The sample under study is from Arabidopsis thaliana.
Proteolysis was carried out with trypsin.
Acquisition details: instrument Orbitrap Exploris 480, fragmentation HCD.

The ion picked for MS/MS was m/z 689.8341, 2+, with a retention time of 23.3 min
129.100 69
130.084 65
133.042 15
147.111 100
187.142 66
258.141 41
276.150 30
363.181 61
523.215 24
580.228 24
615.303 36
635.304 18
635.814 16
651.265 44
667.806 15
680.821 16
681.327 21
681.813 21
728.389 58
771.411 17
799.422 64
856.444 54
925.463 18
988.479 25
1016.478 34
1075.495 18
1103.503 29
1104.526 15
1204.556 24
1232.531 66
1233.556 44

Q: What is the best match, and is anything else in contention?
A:
* TIRDEIAGC[Carbamidomethyl]SEK [99%]

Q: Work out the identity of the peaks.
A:
147.111: y1
276.150: y2
363.181: y3
523.215: y4
580.228: y5
651.265: y6
615.303: b5
728.389: b6
799.422: b7
856.444: b8
1016.478: b9
1103.503: b10
1232.531: b11
129.100: y1-H2O
130.084: y1-NH3
258.141: y2-H2O
187.142: a2
988.479: a9
1204.556: a11
680.821: p-H2O++
681.327: p-NH3++
133.042: C(cam) immonium